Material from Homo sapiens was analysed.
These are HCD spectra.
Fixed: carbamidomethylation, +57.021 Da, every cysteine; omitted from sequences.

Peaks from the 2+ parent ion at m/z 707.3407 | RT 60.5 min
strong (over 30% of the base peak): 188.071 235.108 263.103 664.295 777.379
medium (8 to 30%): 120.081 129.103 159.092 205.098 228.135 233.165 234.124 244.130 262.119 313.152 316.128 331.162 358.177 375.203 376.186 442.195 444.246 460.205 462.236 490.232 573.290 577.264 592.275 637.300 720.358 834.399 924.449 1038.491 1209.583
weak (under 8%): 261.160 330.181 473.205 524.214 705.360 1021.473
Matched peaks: 205.10 (y1 +W) | 462.24 (y3 +KE) | 577.26 (y4 +D) | 664.30 (y5 +S) | 777.38 (y6 +I) | 924.45 (y7 +F) | 1038.49 (y8 +N) | 263.10 (b2 +DF) | 376.19 (b3 +I) | 490.23 (b4 +N) | 637.30 (b5 +F) | 1209.58 (b10) | 316.13 (y2-H2O) | 1021.47 (y8-NH3) | 358.18 (b3-H2O) | 473.21 (b4-NH3) | 235.11 (a2) | 228.14 (int(IN)) | 233.17 (int(FI-CO)) | 234.12 (int(NF-CO)) | 244.13 (int(DK)) | 261.16 (int(FI)) | 262.12 (int(NF)) | 313.15 (int(SDK-H2O)) | 331.16 (int(SDK)) | 375.20 (int(FIN)) | 444.25 (int(ISDK)) | 460.21 (int(SDKE)) | 120.08 (immonium F) | 159.09 (immonium W)
Best match: DFINFISDKEW
Estimated confidence: high, 99%
Mods: none
Elemental formula: C67H92N14O20
Calculated mass: 1412.6612 Da
Precursor mass error: +4.0 ppm
Intensity explained: 81%
Bond coverage: 8 of 10
Source protein: Thioredoxin-related transmembrane protein 1 (TMX1, Q9H3N1)
Position in protein: 122-132
Protein's organism: Homo sapiens
Neutral mass: 1412.667 Da